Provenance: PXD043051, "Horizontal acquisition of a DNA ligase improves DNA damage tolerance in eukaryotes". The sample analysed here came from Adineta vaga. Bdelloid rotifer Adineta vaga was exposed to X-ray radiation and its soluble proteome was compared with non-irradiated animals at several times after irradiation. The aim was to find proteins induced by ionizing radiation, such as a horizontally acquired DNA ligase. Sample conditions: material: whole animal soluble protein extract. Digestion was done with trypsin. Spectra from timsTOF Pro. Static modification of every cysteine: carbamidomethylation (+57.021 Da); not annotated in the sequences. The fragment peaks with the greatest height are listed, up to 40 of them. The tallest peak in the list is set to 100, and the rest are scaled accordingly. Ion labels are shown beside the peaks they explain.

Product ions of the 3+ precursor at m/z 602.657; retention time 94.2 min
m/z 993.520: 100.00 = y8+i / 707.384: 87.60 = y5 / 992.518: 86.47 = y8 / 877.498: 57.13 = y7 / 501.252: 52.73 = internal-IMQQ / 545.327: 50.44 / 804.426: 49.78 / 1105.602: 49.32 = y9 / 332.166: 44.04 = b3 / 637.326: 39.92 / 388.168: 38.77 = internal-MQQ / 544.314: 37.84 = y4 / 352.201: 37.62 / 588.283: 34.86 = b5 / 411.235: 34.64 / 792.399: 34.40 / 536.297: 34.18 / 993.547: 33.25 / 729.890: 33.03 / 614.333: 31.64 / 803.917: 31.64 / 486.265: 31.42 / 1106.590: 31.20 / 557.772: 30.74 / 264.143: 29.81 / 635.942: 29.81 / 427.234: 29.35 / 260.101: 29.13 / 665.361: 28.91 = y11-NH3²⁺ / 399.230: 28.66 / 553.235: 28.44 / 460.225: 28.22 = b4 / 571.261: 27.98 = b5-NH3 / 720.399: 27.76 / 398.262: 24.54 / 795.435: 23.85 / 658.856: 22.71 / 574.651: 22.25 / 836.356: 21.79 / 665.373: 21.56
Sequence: SIMQQLLDGLYFIHK
Reliability: 99%
Mods: none; Explained intensity: 44%; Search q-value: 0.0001; Precursor neutral mass: 1804.949 Da; Residues the ladder does not order: S1-M3, G9-L10, F12-K15